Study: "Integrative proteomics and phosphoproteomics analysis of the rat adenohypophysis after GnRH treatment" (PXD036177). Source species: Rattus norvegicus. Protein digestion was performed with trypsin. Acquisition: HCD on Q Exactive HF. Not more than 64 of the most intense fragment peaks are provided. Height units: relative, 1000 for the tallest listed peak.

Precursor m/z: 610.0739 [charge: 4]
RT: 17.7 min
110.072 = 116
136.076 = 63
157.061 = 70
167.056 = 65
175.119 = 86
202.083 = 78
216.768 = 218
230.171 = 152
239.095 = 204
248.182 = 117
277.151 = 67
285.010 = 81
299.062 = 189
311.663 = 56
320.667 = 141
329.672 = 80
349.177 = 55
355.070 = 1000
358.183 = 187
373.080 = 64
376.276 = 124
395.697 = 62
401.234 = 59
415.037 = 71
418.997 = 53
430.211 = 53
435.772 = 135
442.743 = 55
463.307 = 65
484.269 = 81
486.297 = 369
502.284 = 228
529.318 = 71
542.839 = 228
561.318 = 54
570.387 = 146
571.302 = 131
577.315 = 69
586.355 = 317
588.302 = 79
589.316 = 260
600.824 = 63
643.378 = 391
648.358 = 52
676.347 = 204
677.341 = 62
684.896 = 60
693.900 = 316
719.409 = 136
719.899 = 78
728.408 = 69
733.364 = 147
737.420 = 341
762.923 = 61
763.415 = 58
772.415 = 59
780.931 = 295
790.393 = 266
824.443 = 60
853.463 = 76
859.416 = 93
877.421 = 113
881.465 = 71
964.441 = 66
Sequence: [+229.1629]-GGGTSSGGSSSTNSLTGSRPPK[+229.1629] (99%)
Modifications: a TMT 6/10/11-plex tag on the N-terminus and a TMT 6/10/11-plex tag on K22; Monoisotopic mass: 2436.2610 Da; Error: +2.2 ppm; Share of listed intensity explained: 55%; Bond coverage: 16 of 21; Precursor neutral mass: 2436.266 Da
Fragment ions:
376.276,y1
570.387,y3
435.772,y6++
486.297,y7++
542.839,y8++
586.355,y9++
643.378,y10++
693.900,y11++
737.420,y12++
780.931,y13++
824.443,y14++
881.465,y16++
401.234,b3
502.284,b4
589.316,b5
676.347,b6
733.364,b7
790.393,b8
877.421,b9
964.441,b10
684.896,y11-H2O++
728.408,y12-H2O++
772.415,y13-NH3++
484.269,b4-H2O
571.302,b5-H2O
859.416,b9-H2O
561.318,a5
202.083,internal NS
230.171,whole tag